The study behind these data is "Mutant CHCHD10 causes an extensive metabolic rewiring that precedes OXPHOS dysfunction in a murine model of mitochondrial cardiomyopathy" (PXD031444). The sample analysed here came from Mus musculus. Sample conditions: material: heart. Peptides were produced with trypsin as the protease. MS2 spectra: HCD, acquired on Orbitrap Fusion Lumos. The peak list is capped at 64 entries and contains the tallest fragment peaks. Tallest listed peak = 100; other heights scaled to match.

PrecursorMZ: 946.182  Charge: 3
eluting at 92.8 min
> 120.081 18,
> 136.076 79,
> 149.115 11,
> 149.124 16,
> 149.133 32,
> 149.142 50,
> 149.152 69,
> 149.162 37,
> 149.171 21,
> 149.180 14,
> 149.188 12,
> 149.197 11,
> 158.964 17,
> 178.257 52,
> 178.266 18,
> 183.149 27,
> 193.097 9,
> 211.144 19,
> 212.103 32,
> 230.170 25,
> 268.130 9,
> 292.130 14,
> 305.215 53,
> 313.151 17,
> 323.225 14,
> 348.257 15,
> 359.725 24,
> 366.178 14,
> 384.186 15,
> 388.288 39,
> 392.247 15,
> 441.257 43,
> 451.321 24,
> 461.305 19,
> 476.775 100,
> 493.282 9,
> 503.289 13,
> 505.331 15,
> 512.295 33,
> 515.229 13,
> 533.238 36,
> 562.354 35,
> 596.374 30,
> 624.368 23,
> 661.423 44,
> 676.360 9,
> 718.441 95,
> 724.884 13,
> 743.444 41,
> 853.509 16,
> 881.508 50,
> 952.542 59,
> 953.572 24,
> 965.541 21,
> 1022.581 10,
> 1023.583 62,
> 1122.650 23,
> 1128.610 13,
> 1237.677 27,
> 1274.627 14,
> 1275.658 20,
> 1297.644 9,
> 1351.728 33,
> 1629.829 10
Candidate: (tmtpro)-SLGVGYAAVDNPIFYK(tmtpro)PNTAM
Confidence: 99%
Mods: a TMTpro tag on the N-terminus and a TMTpro tag on K16
Calculated monoisotopic mass: 2835.5126 Da
Intensity explained: 46%
Source protein: NAD(P) transhydrogenase, mitochondrial (Nnt, Q61941)
Position in protein: 1044-1064
Measured neutral mass: 2835.524 Da
Interpreted peaks:
120.081 imm(F)
136.076 imm(Y)
292.130 internal GYA
305.215 intact tag
313.151 internal PNT
384.186 internal PNTA
392.247 b1+
505.331 b2+
515.229 y5-H2O+
533.238 y5+
562.354 b3+
661.423 b4+
718.441 b5+
743.444 internal FYK(tmtpro)
853.509 a6+
881.508 b6+
952.542 b7+
965.541 y6+
1023.583 b8+
1122.650 b9+
1128.610 y7+
1237.677 b10+
1275.658 y8+
1351.728 b11+